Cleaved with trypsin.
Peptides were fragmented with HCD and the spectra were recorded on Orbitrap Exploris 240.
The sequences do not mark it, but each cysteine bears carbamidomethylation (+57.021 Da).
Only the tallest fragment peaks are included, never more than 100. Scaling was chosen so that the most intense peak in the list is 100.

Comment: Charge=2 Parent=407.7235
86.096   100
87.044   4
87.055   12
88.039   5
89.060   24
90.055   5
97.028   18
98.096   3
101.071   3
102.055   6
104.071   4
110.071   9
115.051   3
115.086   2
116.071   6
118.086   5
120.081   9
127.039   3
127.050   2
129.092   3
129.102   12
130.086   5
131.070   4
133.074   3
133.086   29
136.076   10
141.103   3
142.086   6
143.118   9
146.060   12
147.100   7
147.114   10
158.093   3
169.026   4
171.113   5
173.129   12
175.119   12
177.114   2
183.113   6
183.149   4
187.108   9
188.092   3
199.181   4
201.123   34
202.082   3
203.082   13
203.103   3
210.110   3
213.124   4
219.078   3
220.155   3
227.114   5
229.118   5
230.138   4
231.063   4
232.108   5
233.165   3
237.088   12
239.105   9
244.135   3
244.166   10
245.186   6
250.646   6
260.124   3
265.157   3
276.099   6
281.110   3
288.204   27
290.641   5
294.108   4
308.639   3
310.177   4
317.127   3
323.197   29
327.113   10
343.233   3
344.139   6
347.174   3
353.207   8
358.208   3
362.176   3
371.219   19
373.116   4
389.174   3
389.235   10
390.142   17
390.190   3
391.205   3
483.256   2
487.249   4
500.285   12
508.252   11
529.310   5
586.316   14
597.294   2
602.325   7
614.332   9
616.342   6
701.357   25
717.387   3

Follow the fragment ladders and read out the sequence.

For the precursor at m/z 407.7235 in charge state 2+, the neutral mass is 813.432 Da.

y-ion ladder, read starting at the C-terminus, from H2O plus a proton (19.018):
y1 175.119: +156.101 = R
y2 288.204: +113.085 = L/I
y4 500.285: +212.081 = maybe D + P; order not shown
y5 614.332: +114.047 = N
y6 701.357: +87.025 = S
Last y ion to MH+: 113.08 = L/I

These steps get as far as LSN[gap 212.081]LR, leaving the gaps open. Each L may be isoleucine.

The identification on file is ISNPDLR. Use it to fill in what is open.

The gap of 212.081 is PD, calculated 212.080.
The peptide's calculated mass is 813.434 Da.

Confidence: 98%
Assigned peaks:
86.096: imm L/I
87.055: imm N
88.039: imm D
158.093: y(1)-NH3
173.129: a(2)
175.119: y(1)
183.113: b(2)-H2O
201.123: b(2)
250.646: y(4)(2+)
288.204: y(2)
483.256: y(4)-NH3
500.285: y(4)
597.294: y(5)-NH3
614.332: y(5)
701.357: y(6)